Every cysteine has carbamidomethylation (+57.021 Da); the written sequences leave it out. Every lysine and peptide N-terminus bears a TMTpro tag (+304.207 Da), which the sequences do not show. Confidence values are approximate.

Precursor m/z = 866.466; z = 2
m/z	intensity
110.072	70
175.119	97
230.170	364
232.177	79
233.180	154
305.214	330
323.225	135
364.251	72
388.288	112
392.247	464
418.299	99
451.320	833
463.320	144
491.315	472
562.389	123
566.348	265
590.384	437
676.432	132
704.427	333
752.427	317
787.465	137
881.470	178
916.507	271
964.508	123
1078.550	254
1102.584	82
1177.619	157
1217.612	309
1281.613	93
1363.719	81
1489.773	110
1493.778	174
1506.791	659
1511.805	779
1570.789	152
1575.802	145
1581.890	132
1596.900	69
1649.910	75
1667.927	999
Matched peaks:
* 451.320 = y1
* 566.348 = y2
* 752.427 = y3
* 881.470 = y4
* 392.247 = b1
* 491.315 = b2
* 590.384 = b3
* 704.427 = b4
* 1281.613 = b8
* 964.508 = y5-CH4SO
* 1078.550 = y6-CH4SO
* 1177.619 = y7-CH4SO
* 787.465 = b5-CH4SO
* 916.507 = b6-CH4SO
* 1102.584 = b7-CH4SO
* 1217.612 = b8-CH4SO
* 364.251 = a1
* 463.320 = a2
* 562.389 = a3
* 676.432 = a4
* 305.214 = tag ion
Best candidate: SVVNM[Oxidation]EWDK (0.99)
Calculated monoisotopic mass: 1730.9159 Da
Matched intensity: 55%
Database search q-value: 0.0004

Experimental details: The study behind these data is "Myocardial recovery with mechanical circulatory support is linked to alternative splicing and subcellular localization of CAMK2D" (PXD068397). The sample was sourced from Homo sapiens. The sample was digested using trypsin. Acquisition was done on Q Exactive HF-X. Fragments with a clear isotope pattern were recalculated as singly charged ions.